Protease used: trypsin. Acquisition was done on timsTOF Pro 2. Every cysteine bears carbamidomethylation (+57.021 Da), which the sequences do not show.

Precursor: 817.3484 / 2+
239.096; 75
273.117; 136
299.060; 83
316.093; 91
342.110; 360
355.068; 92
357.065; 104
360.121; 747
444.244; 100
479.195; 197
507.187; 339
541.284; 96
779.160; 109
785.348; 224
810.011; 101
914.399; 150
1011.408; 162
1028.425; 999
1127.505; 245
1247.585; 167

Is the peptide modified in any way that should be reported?
Yep: cyclisation to pyroglutamate on the N-terminus and oxidation on M3.

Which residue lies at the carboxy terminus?
Arginine, symbol R.

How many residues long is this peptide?
13 amino acid residues.

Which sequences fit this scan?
{"(-17.03)-QTM(+15.99)FVNEEDTQHR": "high, 99%"}

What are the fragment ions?
342.11 = b3-H2O, 360.12 = b3, 479.20 = a4, 507.19 = b4, 541.28 = y4, 785.35 = y6, 914.40 = y7, 1011.41 = y8-NH3, 1028.43 = y8, 1127.51 = y9

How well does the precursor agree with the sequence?
The deviation from the calculated m/z of 817.3492 is -1.0 ppm.